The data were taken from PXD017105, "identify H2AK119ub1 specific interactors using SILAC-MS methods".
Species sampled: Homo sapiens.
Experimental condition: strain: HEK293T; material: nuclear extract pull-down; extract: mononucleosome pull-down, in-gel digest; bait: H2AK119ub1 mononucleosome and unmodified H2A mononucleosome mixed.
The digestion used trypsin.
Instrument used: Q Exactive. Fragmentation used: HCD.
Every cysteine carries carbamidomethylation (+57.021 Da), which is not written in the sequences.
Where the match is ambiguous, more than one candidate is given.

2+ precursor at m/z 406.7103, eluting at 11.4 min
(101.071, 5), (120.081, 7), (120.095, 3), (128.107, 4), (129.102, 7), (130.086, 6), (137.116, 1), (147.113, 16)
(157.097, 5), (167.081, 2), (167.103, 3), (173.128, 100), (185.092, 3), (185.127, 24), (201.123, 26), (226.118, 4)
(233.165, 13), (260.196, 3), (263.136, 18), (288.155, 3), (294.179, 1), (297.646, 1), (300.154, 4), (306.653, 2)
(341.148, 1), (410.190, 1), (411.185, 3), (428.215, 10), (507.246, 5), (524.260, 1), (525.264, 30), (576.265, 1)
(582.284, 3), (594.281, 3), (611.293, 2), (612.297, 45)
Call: SLSPQDR[Label:13C(6)15N(4)] - secure
Modifications: a heavy SILAC label on R7 | Precursor mass error: -0.4 ppm | Matched intensity: 79% | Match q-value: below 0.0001 | Protein match: Nucleolar transcription factor 1 (UBTF, P17480) | Protein positions: 636-642 | Taxon: Homo sapiens | Precursor neutral mass: 811.406 Da
Fragment assignments: y1 = 185.127, y2 = 300.154, y3 = 428.215, y4 = 525.264, y4^2+ = 263.136, y5 = 612.297, y5^2+ = 306.653, b2 = 201.123, b3 = 288.155, y3-NH3 = 411.185, y5-H2O = 594.281, y5-H2O^2+ = 297.646, a2 = 173.128, int. SP-CO = 157.097, int. SP-H2O = 167.081, int. SP = 185.092, int. PQ = 226.118, int. PQD = 341.148, immonium Q = 101.071